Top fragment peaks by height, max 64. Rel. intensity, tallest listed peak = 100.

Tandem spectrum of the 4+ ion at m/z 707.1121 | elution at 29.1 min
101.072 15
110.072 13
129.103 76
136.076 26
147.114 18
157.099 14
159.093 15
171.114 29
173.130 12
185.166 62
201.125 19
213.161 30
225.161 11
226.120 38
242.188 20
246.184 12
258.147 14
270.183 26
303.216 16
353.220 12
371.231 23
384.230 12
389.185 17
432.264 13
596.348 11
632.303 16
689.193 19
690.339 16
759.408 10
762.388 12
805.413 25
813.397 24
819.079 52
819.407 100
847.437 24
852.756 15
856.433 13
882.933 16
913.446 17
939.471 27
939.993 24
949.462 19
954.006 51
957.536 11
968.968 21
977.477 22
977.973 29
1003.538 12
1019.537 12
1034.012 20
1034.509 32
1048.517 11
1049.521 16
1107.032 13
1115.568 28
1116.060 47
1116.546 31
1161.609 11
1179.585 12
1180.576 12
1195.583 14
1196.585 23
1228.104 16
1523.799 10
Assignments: 147.114 (y1+) | 246.184 (y2+) | 432.264 (y3+) | 805.413 (y6+) | 1019.537 (y8+) | 913.446 (y16++) | 977.477 (y17++) | 1034.012 (y18++) | 1179.585 (y20++) | 1228.104 (y21++) | 819.079 (y21+++) | 852.756 (y22+++) | 171.114 (b2+) | 270.183 (b3+) | 371.231 (b4+) | 596.348 (b6+) | 759.408 (b7+) | 1115.568 (b10+) | 129.103 (y1-H2O+) | 968.968 (y17-NH3++) | 1107.032 (y19-NH3++) | 353.220 (b4-H2O+) | 242.188 (a3+) | 258.147 (int GVT) | 389.185 (int PQY) | 101.072 (Imm-Q) | 110.072 (Imm-H) | 136.076 (Imm-Y) | 159.093 (Imm-W) | 819.407 (y21+++ isotope) | 977.973 (y17++ isotope) | 1034.509 (y18++ isotope)
Suggested sequence: LGVTPQYIQDTAHSHSATLNQMWVK (high, 99%)
Formula: C125H193N35O38S; Calculated mass: 2824.3966 Da; Error: +8.0 ppm; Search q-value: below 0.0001; Protein: (Fe-S)-binding protein (C3Y92_01880, A0A4P6HGJ0); Position in protein: 136-160; Measured neutral mass: 2824.419 Da; Order not shown by the fragments: L1-G2, T11-A17, T18-L19, N20-M22

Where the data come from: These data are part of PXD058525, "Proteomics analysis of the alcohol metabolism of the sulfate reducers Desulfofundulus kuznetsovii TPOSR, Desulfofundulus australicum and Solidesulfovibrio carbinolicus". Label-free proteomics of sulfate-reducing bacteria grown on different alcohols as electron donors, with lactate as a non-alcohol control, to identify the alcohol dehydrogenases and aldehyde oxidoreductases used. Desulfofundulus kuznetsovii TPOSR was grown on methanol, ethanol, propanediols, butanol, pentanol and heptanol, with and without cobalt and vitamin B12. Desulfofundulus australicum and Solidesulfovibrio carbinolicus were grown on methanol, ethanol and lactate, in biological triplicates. Experimental condition: material: cells; genotype: wild type; treatment: electron donor: ethanol; dose: 20 mM; medium: sulfate basal medium with cobalt and vitamin B12; time: mid-exponential phase. Cleaved with trypsin. Instrument: Orbitrap Exploris 480 (fragmentation by HCD).